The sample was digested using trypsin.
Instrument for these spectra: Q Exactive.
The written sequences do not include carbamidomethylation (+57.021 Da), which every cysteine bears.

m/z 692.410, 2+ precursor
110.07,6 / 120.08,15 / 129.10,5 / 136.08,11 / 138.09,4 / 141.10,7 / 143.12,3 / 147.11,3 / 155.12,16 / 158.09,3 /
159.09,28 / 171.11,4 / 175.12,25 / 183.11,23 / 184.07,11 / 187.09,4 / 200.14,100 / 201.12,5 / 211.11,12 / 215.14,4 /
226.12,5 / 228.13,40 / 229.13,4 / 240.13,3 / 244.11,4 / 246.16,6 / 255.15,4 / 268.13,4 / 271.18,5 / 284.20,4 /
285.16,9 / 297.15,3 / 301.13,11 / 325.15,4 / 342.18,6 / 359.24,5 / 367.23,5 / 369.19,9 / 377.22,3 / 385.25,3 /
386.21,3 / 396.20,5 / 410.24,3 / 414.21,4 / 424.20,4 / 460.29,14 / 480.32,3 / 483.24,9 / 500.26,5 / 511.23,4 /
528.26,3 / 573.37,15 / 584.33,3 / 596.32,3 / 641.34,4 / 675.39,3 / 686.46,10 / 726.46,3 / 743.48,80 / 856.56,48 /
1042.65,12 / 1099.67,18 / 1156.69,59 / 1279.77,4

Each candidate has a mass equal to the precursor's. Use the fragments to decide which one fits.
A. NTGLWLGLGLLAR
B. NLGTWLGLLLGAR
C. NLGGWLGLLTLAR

Final answer: C, NLGGWLGLLTLAR.

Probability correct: 0.99
Peak annotations: 143.12 (int(LG-CO)), 158.09 (y1-NH3), 159.09 (imm W), 171.11 (int(LG)), 175.12 (y1), 200.14 (a2), 211.11 (b2-NH3), 215.14 (int(LT)), 228.13 (b2), 229.13 (y2-NH3), 244.11 (int(GW)), 246.16 (y2), 268.13 (b3-NH3), 284.20 (int(LGL)), 285.16 (b3), 301.13 (int(GGW)), 325.15 (b4-NH3), 342.18 (b4), 359.24 (y3), 385.25 (int(GLLT)), 414.21 (int(LGGW)), 460.29 (y4), 500.26 (a5), 511.23 (b5-NH3), 528.26 (b5), 573.37 (y5), 641.34 (b6), 686.46 (y6), 726.46 (y7-NH3), 743.48 (y7), 856.56 (y8), 1042.65 (y9), 1099.67 (y10), 1156.69 (y11)